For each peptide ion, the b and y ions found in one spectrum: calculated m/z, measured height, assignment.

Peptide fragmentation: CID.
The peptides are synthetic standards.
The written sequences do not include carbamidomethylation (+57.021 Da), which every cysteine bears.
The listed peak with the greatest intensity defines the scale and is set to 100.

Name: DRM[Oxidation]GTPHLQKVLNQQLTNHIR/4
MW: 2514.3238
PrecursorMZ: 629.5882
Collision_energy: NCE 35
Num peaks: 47
288.20 12 y(2)
320.68 12 y(5)^2
337.65 5 b(6)^2
377.22 8 y(6)^2
406.18 25 b(7)^2
425.26 12 y(3)
441.25 2 y(7)^2
462.72 20 b(8)^2
464.92 2 b(12)^3
476.19 5 b(4)
488.62 8 y(12)^3
502.93 10 b(13)^3
505.28 8 y(8)^2
526.75 18 b(9)^2
531.31 2 y(13)^3
539.30 32 y(4)
545.62 22 b(14)^3
562.30 20 y(9)^2
569.00 22 y(14)^3
577.24 52 b(5)
588.31 25 b(15)^3
590.80 43 b(10)^2
614.69 40 y(15)^3
618.84 35 y(10)^2
640.35 100 y(5)
647.04 18 y(16)^3
659.68 10 b(17)^3
668.38 18 y(11)^2
674.29 10 b(6)
680.72 18 y(17)^3
696.87 25 b(12)^2
697.70 10 b(18)^3
699.73 8 y(18)^3
732.43 32 y(12)^2
743.38 27 b(19)^3
748.74 12 y(19)^3
753.44 100 y(6)
781.08 15 b(20)^3
796.46 40 y(13)^2
800.77 8 y(20)^3
811.35 22 b(7)
817.93 18 b(14)^2
853.00 22 y(14)^2
881.50 32 y(7)
924.44 5 b(8)
989.02 2 b(17)^2
1046.04 2 b(18)^2

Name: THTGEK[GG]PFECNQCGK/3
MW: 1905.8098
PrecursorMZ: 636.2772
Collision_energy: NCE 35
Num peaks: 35
204.13 5 y(2)
239.11 51 b(2)
303.64 1 y(5)^2
340.16 11 b(3)
364.16 15 y(3)
383.65 5 y(6)^2
384.69 6 b(6)^2
397.18 1 b(4)
433.21 5 b(7)^2
448.17 4 y(7)^2
492.22 9 y(4)
506.75 12 b(8)^2
521.71 4 y(8)^2
526.23 11 b(5)
570.23 92 y(9)^2
571.27 41 b(9)^2
606.27 25 y(5)
651.28 5 b(10)^2
691.30 46 y(10)^2
708.30 5 b(11)^2
755.82 3 y(11)^2
766.30 60 y(6)
768.36 32 b(6)
772.33 9 b(12)^2
784.34 43 y(12)^2
834.86 100 y(13)^2
852.35 7 b(13)^2
865.42 5 b(7)
880.86 6 b(14)^2
895.34 37 y(7)
903.39 4 y(14)^2
1012.48 2 b(8)
1042.41 6 y(8)
1139.46 36 y(9)
1141.53 8 b(9)

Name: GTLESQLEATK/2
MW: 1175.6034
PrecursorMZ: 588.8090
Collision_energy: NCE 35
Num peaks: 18
248.16 11 y(2)
272.16 3 b(3)
319.20 32 y(3)
401.20 22 b(4)
448.24 44 y(4)
488.24 7 b(5)
509.77 82 y(9)^2
560.30 3 y(10)^2
561.32 28 y(5)
616.29 8 b(6)
689.38 18 y(6)
729.38 19 b(7)
776.41 100 y(7)
858.42 21 b(8)
905.46 50 y(8)
929.46 12 b(9)
1018.54 11 y(9)
1030.51 17 b(10)

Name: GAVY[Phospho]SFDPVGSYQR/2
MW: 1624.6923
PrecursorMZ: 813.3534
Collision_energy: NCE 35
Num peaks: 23
303.18 5 y(2)
466.24 15 y(3)
471.16 17 b(4)
553.27 15 y(4)
558.20 6 b(5)
610.29 70 y(5)
699.79 19 y(11)^2
705.26 20 b(6)
709.36 5 y(6)
749.32 27 y(12)^2
784.84 14 y(13)^2
806.42 100 y(7)
820.29 11 b(7)
917.34 2 b(8)
921.44 51 y(8)
1016.41 50 b(9)
1068.51 23 y(9)
1073.43 10 b(10)
1155.54 40 y(10)
1160.47 12 b(11)
1323.53 4 b(12)
1398.57 10 y(11)
1451.59 11 b(13)

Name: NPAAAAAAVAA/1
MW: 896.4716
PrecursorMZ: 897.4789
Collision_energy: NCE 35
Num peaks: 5
496.25 3 b(6)
567.29 6 b(7)
638.33 31 b(8)
737.39 100 b(9)
808.43 97 b(10)